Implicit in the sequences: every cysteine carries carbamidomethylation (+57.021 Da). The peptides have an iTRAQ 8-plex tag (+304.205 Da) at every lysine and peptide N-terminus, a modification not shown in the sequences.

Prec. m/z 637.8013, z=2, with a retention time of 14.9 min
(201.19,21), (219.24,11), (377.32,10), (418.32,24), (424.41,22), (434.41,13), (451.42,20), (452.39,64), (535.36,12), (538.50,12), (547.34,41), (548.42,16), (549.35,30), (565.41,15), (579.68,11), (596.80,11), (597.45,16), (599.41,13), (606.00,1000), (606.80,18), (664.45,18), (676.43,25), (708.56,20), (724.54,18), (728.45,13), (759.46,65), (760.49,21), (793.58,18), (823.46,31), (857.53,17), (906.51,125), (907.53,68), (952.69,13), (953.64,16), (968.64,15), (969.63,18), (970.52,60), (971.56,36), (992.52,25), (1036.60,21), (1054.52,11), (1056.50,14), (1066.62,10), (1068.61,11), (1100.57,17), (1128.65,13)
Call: FM(+15.99)EENER (0.90)
Modified residues: oxidation on M2
Formula: C46[13C]7H83N14[15N]O19S
Calculated mass: 1273.5916 Da
Precursor error: -2.8 ppm
Matched intensity: 13%
Backbone bonds with an ion: 5 of 6
Protein: B-cell receptor-associated protein (Bcap29, Q5XIU4)
Neutral mass: 1273.588 Da
Stretches of unproven order: E6-R7
Interpreted peaks:
- y3, 418.32
- y4, 547.34
- y5, 676.43
- y6, 823.46
- b1, 452.39
- b4, 857.53
- b5, 971.56
- a1, 424.41
- y4 isotope, 548.42

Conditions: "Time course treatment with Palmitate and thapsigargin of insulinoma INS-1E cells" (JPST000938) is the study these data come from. Sample source (organism): Rattus rattus. The sample was digested using trypsin. Measured on LTQ Orbitrap Velos (CID). Fragment m/z values are accurate only to about 0.5.